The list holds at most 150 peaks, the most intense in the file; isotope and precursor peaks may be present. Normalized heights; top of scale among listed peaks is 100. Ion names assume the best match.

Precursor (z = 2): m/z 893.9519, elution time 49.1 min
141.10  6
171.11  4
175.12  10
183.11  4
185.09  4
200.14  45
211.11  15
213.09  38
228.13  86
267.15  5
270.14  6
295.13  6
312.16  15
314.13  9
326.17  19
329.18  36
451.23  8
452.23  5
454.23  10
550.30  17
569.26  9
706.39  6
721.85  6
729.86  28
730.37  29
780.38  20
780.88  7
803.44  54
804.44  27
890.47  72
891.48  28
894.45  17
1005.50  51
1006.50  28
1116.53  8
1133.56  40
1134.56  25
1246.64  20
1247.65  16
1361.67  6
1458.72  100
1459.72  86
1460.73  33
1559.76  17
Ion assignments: 175.12 -> y1, 451.23 -> y3, 550.30 -> y4, 706.39 -> y6, 803.44 -> y7, 890.47 -> y8, 1005.50 -> y9, 1133.56 -> y10, 1246.64 -> y11, 1361.67 -> y12, 1458.72 -> y13, 729.86 -> y13++, 1559.76 -> y14, 780.38 -> y14++, 228.13 -> b2, 329.18 -> b3, 1116.53 -> y10-NH3, 211.11 -> b2-NH3, 312.16 -> b3-NH3, 200.14 -> a2, 185.09 -> int. SP, 213.09 -> int. PD, 314.13 -> int. TPD, 326.17 -> int. PDL, 454.23 -> int. PDLQ, 569.26 -> int. PDLQD, 452.23 -> y3 iso1, 730.37 -> y13++ iso1, 780.88 -> y14++ iso1, 804.44 -> y7 iso1, 891.48 -> y8 iso1, 1006.50 -> y9 iso1, 1134.56 -> y10 iso1, 1247.65 -> y11 iso1, 1459.72 -> y13 iso1, 1460.73 -> y13 iso2
Top hit: NLTPDLQDSPGVVFER (99%)
Molecular formula: C78H123N21O27
Theoretical neutral mass: 1785.8897 Da
Precursor mass error: -0.3 ppm
Explained intensity: 95%
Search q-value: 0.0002
Protein match: Soluble lytic murein transglycosylase SdpA (sdpA, A0A0H3C7P1)
Position in protein: 256-271
Taxon: Caulobacter vibrioides
Measured neutral mass: 1785.889 Da
Specificity: one end was not made by the enzyme
Stretches of unproven order: N1-L2, G11-V12, F14-E15

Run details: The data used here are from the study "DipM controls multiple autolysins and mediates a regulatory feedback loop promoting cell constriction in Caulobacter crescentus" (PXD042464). Sample source (organism): Caulobacter vibrioides. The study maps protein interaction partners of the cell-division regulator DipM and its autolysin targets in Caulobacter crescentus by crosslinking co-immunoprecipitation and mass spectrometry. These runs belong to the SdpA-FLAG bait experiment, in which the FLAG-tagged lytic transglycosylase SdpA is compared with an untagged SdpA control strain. Conditions of this sample: strain: NA1000 derivative; material: cells; extract: anti-FLAG co-immunoprecipitation after formaldehyde crosslinking. Digested with trypsin. Recorded with HCD fragmentation (instrument: Q Exactive Plus).